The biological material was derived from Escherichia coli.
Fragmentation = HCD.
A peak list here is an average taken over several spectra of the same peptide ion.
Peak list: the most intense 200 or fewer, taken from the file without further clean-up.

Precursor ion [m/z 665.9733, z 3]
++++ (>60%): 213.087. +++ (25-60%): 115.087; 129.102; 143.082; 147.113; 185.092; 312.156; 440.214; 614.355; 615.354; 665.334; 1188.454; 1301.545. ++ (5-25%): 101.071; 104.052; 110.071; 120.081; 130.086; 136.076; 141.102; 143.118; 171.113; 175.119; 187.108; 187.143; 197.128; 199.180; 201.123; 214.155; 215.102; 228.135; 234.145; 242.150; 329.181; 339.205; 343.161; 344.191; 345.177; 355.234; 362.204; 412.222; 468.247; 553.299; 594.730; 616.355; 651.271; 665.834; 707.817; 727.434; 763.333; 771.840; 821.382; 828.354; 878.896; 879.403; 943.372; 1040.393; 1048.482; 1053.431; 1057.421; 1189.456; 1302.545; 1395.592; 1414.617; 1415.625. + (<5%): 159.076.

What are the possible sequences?
AAPDVQLLMNDSQNDQSK, carrying a sodium ion in place of a proton (+21.982 Da) at an undetermined site
Match probability: 99%
Close rivals: none

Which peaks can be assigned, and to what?
115.087 = a_2; 440.214 = int. PDVQ; 312.156 = int. PDV; 147.113 = y_1; 1188.454 = y_10; 129.102 = y_1-H2O; 143.082 = b_2; 1301.545 = y_11; 234.145 = y_2; 343.161 = int. DVQ; 101.071 = imm Q; 553.299 = int. PDVQL; 130.086 = y_1-NH3; 1057.421 = y_9; 828.354 = y_7; 1302.545 = y_11 M+1; 1414.617 = y_12; 1189.456 = y_10 M+1; 345.177 = y_3-NH3; 878.896 = y_15++; 104.052 = imm M; 821.382 = y_14++; 879.403 = y_15++ M+1; 763.333 = y_13-NH3++; 1040.393 = y_9-NH3; 1415.625 = y_12 M+1; 355.234 = int. QLL; 771.840 = y_13++; 651.271 = y_11++; 707.817 = y_12++; 344.191 = y_3-H2O; 362.204 = y_3; 943.372 = y_8; 594.730 = y_10++

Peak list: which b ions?
b2.